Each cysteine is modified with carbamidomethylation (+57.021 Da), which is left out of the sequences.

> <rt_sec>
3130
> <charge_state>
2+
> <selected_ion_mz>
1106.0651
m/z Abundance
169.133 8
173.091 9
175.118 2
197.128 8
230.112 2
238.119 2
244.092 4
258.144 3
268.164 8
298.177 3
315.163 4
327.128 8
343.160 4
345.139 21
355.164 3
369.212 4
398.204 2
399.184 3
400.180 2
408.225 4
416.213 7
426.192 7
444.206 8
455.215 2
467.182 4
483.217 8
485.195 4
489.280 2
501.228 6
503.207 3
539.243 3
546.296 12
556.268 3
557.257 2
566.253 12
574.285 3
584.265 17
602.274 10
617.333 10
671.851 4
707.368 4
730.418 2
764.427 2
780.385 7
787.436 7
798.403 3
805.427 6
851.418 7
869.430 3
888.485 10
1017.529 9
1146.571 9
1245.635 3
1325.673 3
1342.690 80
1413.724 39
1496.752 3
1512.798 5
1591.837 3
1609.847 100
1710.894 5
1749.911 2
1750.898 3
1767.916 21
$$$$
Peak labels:
489.280,y5
546.296,y6 +G
617.333,y7 +A
730.418,y8 +L
787.436,y9 +G
888.485,y10 +T
1017.529,y11 +E
1146.571,y12 +E
1245.635,y13 +V
1342.690,y14 +P
671.851,y14^2
1413.724,y15 +A
707.368,y15^2
1512.798,y16 +V
1609.847,y17 +P
805.427,y17^2
1710.894,y18 +T
1767.916,y19 +G
173.091,b2 +TA
230.112,b3 +G
345.139,b4 +D
444.206,b5 +V
501.228,b6 +G
602.274,b7 +T
869.430,b10 +PVA
1325.673,y14-NH3
1591.837,y17-H2O
1749.911,y19-H2O
1750.898,y19-NH3
327.128,b4-H2O
426.192,b5-H2O
483.217,b6-H2O
584.265,b7-H2O
780.385,b9-H2O
851.418,b10-H2O
416.213,a5
169.133,int(PV-CO)
197.128,int(PV)
244.092,int(AGD)
258.144,int(VGT)
268.164,int(PVA)
298.177,int(TPV)
343.160,int(AGDV)
369.212,int(TPVA)
455.215,int(PVEE)
Candidate: TAGDVGTPVAPVEETGLAGSGGRL
Probability correct: 0.99
Other contenders: none close
Modified residues: none
Formula: C93H155N27O35
Share of listed intensity explained: 89%
Bond coverage: 18 of 23
Species: Phaeodactylum tricornutum
Measured neutral mass: 2210.116 Da
Residues the ladder does not order: T1-A2, S20-L24

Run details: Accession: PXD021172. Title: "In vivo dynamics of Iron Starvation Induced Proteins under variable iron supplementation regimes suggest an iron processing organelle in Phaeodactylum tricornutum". The analysed material came from Phaeodactylum tricornutum. The sample: material: cells. Proteolysis was carried out with trypsin. The mass spectrometer used for acquisition was Q Exactive Plus.